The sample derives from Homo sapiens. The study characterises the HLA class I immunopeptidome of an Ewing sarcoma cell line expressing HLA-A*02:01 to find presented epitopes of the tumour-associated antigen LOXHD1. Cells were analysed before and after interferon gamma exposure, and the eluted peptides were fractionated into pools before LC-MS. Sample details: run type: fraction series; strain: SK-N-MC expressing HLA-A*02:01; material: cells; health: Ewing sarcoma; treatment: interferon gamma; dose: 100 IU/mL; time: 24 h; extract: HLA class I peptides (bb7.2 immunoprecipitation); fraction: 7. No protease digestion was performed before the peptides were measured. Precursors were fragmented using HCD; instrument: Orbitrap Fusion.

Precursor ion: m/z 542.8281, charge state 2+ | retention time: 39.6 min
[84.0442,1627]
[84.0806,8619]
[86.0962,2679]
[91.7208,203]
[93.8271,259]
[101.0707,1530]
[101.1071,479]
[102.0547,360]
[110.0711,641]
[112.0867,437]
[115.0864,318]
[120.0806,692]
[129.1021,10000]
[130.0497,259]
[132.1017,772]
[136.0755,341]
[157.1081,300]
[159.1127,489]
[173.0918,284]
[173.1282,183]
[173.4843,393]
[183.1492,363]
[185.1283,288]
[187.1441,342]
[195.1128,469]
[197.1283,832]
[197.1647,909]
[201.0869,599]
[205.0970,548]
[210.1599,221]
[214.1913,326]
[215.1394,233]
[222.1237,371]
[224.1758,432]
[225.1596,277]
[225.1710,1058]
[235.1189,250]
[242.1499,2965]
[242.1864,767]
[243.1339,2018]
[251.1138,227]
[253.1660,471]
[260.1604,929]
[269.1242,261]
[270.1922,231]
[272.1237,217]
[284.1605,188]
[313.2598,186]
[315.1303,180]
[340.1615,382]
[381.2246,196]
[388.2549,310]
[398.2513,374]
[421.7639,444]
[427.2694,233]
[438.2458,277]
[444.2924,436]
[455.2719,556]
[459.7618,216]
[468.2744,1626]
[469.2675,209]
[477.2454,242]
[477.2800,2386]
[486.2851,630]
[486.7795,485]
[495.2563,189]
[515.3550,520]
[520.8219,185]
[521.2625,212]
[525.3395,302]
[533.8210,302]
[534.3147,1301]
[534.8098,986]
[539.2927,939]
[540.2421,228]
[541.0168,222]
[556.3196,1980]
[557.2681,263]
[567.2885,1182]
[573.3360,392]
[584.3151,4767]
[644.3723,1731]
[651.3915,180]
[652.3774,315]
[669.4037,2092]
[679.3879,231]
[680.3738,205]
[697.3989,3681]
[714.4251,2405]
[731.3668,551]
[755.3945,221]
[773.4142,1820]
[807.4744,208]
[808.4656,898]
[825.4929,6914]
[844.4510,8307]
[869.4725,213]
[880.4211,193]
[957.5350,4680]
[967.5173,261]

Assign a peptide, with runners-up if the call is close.
RLQGELKQL - 99%

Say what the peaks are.
84.0442: immonium E-H2O
84.0806: immonium K-NH3
86.0962: immonium L/I
101.0707: immonium Q
101.1071: immonium K
102.0547: immonium E
112.0867: immonium R-NH3
132.1017: y1+
242.1499: y2-H2O+
243.1339: y2-NH3+
253.1660: b2-NH3+
260.1604: y2+
270.1922: b2+
315.1303: int(QGE)
381.2246: b3-NH3+
388.2549: y3+
398.2513: b3+
438.2458: b4-NH3+
455.2719: b4+
468.2744: b8-H2O++
477.2800: b8++
533.8210: precursor-H2O++
534.3147: precursor-NH3++
556.3196: a5+
567.2885: b5-NH3+
584.3151: b5+
669.4037: a6+
679.3879: b6-H2O+
680.3738: b6-NH3+
697.3989: b6+
808.4656: b7-NH3+
825.4929: b7+
Probably co-isolated: KLAEAERVGL [z=2] - b2+ 242.1864, y4+ 444.2924, y5+ 573.3360, y6+ 644.3723, y7+ 773.4142, y8+ 844.4510, y9+ 957.5350